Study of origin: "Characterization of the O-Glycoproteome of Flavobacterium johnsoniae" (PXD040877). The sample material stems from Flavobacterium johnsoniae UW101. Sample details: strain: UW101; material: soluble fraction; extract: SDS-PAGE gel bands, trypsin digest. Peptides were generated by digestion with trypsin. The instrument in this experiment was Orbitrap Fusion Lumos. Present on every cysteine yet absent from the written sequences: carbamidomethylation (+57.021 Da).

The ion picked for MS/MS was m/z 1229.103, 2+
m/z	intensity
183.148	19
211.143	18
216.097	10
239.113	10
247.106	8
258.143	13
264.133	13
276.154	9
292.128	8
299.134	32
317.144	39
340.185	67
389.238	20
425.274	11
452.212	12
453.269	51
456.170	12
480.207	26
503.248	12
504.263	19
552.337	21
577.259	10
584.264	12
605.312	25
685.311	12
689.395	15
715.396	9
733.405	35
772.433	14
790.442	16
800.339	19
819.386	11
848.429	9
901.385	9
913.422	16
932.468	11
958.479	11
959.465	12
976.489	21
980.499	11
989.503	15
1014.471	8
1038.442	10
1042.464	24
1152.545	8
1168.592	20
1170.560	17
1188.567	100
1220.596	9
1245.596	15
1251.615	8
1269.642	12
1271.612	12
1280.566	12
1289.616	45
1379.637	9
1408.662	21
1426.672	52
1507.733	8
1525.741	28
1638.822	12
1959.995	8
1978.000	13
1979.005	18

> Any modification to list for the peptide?
Negative.

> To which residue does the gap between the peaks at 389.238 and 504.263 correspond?
Gap: 115.025 | Match: aspartate (D) | Residue mass: 115.027

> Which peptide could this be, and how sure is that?
TSQYPIEIVHTPDQDKTDLEK, 0.99

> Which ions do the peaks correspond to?
183.148 is internal PI-CO | 211.143 is internal PI | 216.097 is internal SQ | 239.113 is internal HT | 258.143 is y2-H2O | 264.133 is internal QY-CO | 276.154 is y2 | 292.128 is internal QY | 299.134 is b3-H2O | 317.144 is b3 | 340.185 is internal PIE | 389.238 is y3 | 452.212 is a4 | 453.269 is internal PIEI | 456.170 is internal PDQD | 480.207 is b4 | 503.248 is internal YPIE | 504.263 is y4 | 552.337 is internal PIEIV | 577.259 is b5 | 584.264 is internal PDQDK | 605.312 is y5 | 685.311 is internal PDQDKT | 689.395 is internal PIEIVH | 715.396 is y6-H2O | 733.405 is y6 | 819.386 is b7 | 848.429 is y7 | 932.468 is b8 | 958.479 is y8-H2O | 959.465 is y8-NH3 | 976.489 is y8 | 980.499 is y17-H2O++ | 989.503 is y17++ | 1168.592 is b10 | 1170.560 is y10-H2O | 1188.567 is y10 | 1220.596 is parent-NH3++ | 1269.642 is b11 | 1271.612 is y11-H2O | 1289.616 is y11 | 1408.662 is y12-H2O | 1426.672 is y12 | 1507.733 is y13-H2O | 1525.741 is y13 | 1638.822 is y14 | 1959.995 is y17-H2O | 1978.000 is y17 | 1979.005 is y17 iso1

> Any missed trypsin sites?
1 (after K16).